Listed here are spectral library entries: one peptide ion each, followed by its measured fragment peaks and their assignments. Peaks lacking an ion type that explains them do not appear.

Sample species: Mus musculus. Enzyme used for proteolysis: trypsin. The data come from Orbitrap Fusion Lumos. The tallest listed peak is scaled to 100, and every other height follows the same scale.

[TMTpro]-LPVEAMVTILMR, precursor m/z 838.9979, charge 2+
```text
104.053 7 [immonium M]
112.087 4 [immonium R-NH3]
158.093 7 [y1-NH3]
169.135 11 [internal-PV-CO]
175.120 36 [y1]
183.113 2 [internal-VT-H2O]
197.129 7 [internal-PV]
201.125 3 [internal-VT]
215.140 3 [internal-TI]
289.135 5 [y2-NH3]
305.216 46 [cleaved tag]
306.162 3 [y2]
326.173 16 [internal-PVE]
390.305 53 [a1]
397.210 23 [internal-PVEA]
402.222 2 [y3-NH3]
418.301 69 [b1]
419.247 8 [y3]
431.195 2 [internal-VEAM]
528.252 20 [internal-PVEAM]
532.336 7 [y4]
614.427 8 [b3]
627.322 13 [internal-PVEAMV]
633.379 7 [y5]
732.447 6 [y6]
743.468 10 [b4]
814.501 19 [b5]
863.487 6 [y7]
934.530 30 [y8]
945.552 8 [b6]
1063.564 11 [y9]
1127.648 4 [b8-H2O]
1162.646 5 [y10]
1241.670 3 [y11-H2O]
1259.690 100 [y11]
1502.864 4 [b11]
```
Posterior probability: 0.99

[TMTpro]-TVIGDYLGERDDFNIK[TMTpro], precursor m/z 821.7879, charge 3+
```text
120.082 18 [immonium F]
136.077 65 [immonium Y]
305.215 60 [cleaved tag]
378.269 15 [a1]
406.264 100 [b1]
451.323 77 [y1]
477.336 18 [a2]
505.332 75 [b2]
564.406 31 [y2]
618.417 25 [b3]
675.446 12 [b4]
678.446 18 [y3]
790.467 88 [b5]
819.927 27 [b12++]
825.521 28 [y4]
837.448 31 [y11++]
953.534 20 [b6]
1055.580 16 [y6]
```
Posterior probability: 0.99

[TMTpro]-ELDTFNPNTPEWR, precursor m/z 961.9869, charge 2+
```text
175.120 79 [y1]
227.105 31 [internal-PE]
361.200 57 [y2]
406.264 23 [a1]
434.262 35 [b1]
570.273 32 [y4-NH3]
587.300 57 [y4]
662.371 43 [b3]
899.442 73 [y7]
1024.540 47 [b6]
1261.614 100 [y10]
```
Posterior probability: 0.99